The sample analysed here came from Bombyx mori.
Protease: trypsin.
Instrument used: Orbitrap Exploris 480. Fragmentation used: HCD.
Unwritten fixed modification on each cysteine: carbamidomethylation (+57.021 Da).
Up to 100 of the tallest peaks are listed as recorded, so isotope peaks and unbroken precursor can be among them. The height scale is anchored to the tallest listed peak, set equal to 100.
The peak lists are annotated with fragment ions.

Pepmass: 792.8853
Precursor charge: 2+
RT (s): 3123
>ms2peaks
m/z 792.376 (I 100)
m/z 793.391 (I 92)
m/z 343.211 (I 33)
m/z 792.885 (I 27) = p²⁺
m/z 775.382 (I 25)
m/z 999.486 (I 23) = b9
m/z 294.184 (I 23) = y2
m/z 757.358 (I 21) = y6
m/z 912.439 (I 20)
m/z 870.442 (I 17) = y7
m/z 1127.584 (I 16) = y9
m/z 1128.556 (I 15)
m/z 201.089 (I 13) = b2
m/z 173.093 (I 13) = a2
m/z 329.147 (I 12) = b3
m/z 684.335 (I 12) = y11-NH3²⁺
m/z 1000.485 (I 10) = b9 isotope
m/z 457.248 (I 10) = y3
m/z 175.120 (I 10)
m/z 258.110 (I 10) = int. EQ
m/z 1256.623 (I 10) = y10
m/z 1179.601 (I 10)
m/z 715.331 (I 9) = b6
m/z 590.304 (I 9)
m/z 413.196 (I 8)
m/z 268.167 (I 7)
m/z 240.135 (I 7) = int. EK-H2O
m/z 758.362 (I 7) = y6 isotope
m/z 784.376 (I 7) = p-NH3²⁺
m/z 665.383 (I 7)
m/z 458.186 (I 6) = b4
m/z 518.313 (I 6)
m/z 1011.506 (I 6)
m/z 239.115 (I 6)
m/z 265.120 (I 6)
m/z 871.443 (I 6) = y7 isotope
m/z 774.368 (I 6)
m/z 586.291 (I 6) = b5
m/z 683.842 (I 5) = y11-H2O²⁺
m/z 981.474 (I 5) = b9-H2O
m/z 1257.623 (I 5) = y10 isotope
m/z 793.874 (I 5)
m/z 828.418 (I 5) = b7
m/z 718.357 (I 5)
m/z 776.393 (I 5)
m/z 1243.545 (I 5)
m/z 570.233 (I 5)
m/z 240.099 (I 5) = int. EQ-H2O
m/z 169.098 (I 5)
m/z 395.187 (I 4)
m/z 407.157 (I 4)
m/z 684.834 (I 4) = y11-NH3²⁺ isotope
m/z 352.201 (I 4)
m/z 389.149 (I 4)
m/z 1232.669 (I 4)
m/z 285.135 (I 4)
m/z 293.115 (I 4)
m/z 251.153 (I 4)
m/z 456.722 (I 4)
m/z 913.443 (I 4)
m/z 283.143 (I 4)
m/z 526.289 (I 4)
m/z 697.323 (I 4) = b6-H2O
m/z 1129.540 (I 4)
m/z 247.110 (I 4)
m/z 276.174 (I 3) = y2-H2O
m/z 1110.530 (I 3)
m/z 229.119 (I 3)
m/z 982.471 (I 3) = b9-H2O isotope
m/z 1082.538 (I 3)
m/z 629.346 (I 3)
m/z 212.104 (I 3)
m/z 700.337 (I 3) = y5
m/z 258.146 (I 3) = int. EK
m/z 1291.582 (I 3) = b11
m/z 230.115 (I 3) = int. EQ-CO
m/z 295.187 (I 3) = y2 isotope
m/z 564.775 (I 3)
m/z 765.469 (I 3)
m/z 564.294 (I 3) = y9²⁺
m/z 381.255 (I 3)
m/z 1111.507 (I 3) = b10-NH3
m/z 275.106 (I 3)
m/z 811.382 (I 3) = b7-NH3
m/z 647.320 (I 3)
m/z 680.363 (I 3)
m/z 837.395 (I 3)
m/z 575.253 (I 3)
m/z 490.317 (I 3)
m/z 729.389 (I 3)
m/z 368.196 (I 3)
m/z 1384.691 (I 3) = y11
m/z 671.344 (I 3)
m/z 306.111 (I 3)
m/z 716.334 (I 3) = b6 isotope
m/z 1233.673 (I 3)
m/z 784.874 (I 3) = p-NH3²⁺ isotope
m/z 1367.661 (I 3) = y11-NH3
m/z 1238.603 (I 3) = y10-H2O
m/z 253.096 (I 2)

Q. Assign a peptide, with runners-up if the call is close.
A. AEQEKELGNEYFK - 99%
Further peaks fit a co-eluting peptide: EYNPAVHGPYDPAR [z=2] - 175.120: y1, 293.115: b2, 343.211: y3, 407.157: b3, 575.253: b5, 718.357: y6, 775.382: y7, 912.439: y8, 1011.506: y9, 1179.601: y11, 1243.545: b11